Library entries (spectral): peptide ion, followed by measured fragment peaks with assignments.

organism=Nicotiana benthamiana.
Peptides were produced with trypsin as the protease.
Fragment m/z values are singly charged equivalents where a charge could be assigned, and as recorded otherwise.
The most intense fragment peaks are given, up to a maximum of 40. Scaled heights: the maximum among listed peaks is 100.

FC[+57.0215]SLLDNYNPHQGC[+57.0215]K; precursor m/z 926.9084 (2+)
120.081 49 F immonium
129.102 11 y1-H2O
136.076 13 Y immonium
138.055 13
147.113 13 y1
165.102 46
175.119 12
201.123 11 internal-SL
204.087 19
214.764 11
217.097 9
230.113 12
262.151 8
280.111 11 a2
291.080 10
304.129 33
308.106 49 b2
343.143 10 internal-C[+57.0215]SL-H2O
361.154 12 internal-C[+57.0215]SL
364.165 32 y3
377.128 29 b3-H2O
395.138 44 b3
475.197 9 y4-NH3
490.212 28 b4-H2O
492.224 23 y4
508.222 9 b4
629.283 28 y5
633.295 9
726.336 100 y6
793.384 13
840.378 26 y7
1003.442 22 y8
1041.557 19
1117.485 37 y9
1215.488 10 y10-NH3
1232.511 71 y10
1345.596 50 y11
1388.691 44
1458.682 12 y12
1545.714 29 y13
Match probability: 0.99